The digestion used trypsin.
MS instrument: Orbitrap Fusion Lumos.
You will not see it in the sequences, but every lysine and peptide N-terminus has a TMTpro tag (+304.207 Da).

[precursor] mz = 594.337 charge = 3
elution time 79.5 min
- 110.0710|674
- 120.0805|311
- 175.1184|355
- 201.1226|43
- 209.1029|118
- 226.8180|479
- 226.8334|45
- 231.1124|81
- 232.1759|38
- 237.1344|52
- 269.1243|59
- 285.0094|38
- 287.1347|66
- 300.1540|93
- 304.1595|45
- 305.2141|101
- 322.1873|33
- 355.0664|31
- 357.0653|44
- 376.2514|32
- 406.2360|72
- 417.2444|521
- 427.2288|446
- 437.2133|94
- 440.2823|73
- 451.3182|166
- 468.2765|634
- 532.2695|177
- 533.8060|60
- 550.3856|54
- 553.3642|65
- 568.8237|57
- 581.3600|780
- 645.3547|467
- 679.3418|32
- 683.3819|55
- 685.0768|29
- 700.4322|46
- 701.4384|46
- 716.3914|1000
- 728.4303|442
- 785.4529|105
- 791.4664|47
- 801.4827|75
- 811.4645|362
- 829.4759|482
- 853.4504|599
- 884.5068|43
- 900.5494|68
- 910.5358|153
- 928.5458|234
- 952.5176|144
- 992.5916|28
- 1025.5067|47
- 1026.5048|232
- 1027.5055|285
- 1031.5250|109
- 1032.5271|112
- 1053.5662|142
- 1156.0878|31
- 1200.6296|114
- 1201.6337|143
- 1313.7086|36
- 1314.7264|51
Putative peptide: YIFTVHALDIER - very strong
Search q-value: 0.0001
Fragment assignments:
- 110.0710|674 [imm H]
- 120.0805|311 [imm F]
- 175.1184|355 [y1]
- 201.1226|43 [TV internal]
- 209.1029|118 [HA internal]
- 226.8180|479 [?]
- 226.8334|45 [?]
- 231.1124|81 [?]
- 232.1759|38 [?]
- 237.1344|52 [VH internal]
- 269.1243|59 [?]
- 285.0094|38 [?]
- 287.1347|66 [y2-NH3]
- 300.1540|93 [ALD internal]
- 304.1595|45 [y2]
- 305.2141|101 [tag ion]
- 322.1873|33 [HAL internal]
- 355.0664|31 [?]
- 357.0653|44 [?]
- 376.2514|32 [?]
- 406.2360|72 [?]
- 417.2444|521 [y3]
- 427.2288|446 [y7^2]
- 437.2133|94 [HALD internal]
- 440.2823|73 [a1]
- 451.3182|166 [?]
- 468.2765|634 [b1]
- 532.2695|177 [y4]
- 533.8060|60 [?]
- 550.3856|54 [?]
- 553.3642|65 [a2]
- 568.8237|57 [b7^2]
- 581.3600|780 [b2]
- 645.3547|467 [y5]
- 679.3418|32 [?]
- 683.3819|55 [?]
- 685.0768|29 [?]
- 700.4322|46 [a3]
- 701.4384|46 [?]
- 716.3914|1000 [y6]
- 728.4303|442 [b3]
- 785.4529|105 [?]
- 791.4664|47 [?]
- 801.4827|75 [a4]
- 811.4645|362 [b4-H2O]
- 829.4759|482 [b4]
- 853.4504|599 [y7]
- 884.5068|43 [?]
- 900.5494|68 [a5]
- 910.5358|153 [b5-H2O]
- 928.5458|234 [b5]
- 952.5176|144 [y8]
- 992.5916|28 [?]
- 1025.5067|47 [?]
- 1026.5048|232 [?]
- 1027.5055|285 [?]
- 1031.5250|109 [?]
- 1032.5271|112 [?]
- 1053.5662|142 [y9]
- 1156.0878|31 [?]
- 1200.6296|114 [y10]
- 1201.6337|143 [y10 M+1]
- 1313.7086|36 [y11]
- 1314.7264|51 [?]